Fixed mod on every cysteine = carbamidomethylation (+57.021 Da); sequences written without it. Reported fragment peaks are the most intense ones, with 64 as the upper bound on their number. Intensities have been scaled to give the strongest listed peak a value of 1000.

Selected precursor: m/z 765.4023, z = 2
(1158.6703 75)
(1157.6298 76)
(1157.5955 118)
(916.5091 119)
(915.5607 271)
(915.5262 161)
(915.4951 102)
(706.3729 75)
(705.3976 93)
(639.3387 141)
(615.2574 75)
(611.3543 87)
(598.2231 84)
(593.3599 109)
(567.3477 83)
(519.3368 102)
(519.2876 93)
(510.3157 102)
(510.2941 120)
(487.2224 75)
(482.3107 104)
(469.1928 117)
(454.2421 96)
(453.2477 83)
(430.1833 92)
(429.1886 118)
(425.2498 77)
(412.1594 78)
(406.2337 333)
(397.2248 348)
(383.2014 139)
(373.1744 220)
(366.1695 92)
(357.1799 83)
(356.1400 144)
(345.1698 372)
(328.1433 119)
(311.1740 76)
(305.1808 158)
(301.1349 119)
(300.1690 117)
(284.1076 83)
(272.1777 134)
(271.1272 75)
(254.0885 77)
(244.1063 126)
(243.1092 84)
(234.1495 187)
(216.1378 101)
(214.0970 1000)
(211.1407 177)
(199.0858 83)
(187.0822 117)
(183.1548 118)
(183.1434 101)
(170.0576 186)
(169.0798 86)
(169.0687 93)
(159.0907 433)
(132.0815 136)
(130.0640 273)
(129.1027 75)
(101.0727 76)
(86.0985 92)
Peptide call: WWGGQPIWITASK
How sure: secure
PTMs: none
Elemental formula: C75H104N18O17
Theoretical neutral mass: 1528.7827 Da
Share of listed intensity explained: 40%
Bonds covered: 8 of 12
Identified fragments:
(1158.6703 75) = unknown
(1157.6298 76) = y11
(1157.5955 118) = unknown
(916.5091 119) = unknown
(915.5607 271) = unknown
(915.5262 161) = y8
(915.4951 102) = unknown
(706.3729 75) = unknown
(705.3976 93) = y6
(639.3387 141) = unknown
(615.2574 75) = b5
(611.3543 87) = int(PIWIT)
(598.2231 84) = b5-NH3
(593.3599 109) = unknown
(567.3477 83) = unknown
(519.3368 102) = unknown
(519.2876 93) = unknown
(510.3157 102) = int(PIWI)
(510.2941 120) = unknown
(487.2224 75) = b4
(482.3107 104) = unknown
(469.1928 117) = b4-H2O
(454.2421 96) = unknown
(453.2477 83) = unknown
(430.1833 92) = b3
(429.1886 118) = int(WGGQ)
(425.2498 77) = unknown
(412.1594 78) = unknown
(406.2337 333) = y4
(397.2248 348) = int(PIW)
(383.2014 139) = unknown
(373.1744 220) = b2
(366.1695 92) = unknown
(357.1799 83) = unknown
(356.1400 144) = unknown
(345.1698 372) = a2
(328.1433 119) = unknown
(311.1740 76) = unknown
(305.1808 158) = y3
(301.1349 119) = int(WGG)
(300.1690 117) = unknown
(284.1076 83) = unknown
(272.1777 134) = unknown
(271.1272 75) = unknown
(254.0885 77) = unknown
(244.1063 126) = unknown
(243.1092 84) = int(GGQ)
(234.1495 187) = y2
(216.1378 101) = y2-H2O
(214.0970 1000) = unknown
(211.1407 177) = unknown
(199.0858 83) = unknown
(187.0822 117) = unknown
(183.1548 118) = unknown
(183.1434 101) = unknown
(170.0576 186) = unknown
(169.0798 86) = unknown
(169.0687 93) = unknown
(159.0907 433) = W immonium
(132.0815 136) = unknown
(130.0640 273) = unknown
(129.1027 75) = y1-H2O
(101.0727 76) = Q immonium
(86.0985 92) = L/I immonium

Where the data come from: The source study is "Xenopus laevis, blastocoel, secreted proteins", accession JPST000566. Species: Xenopus laevis. The digest was prepared with trypsin.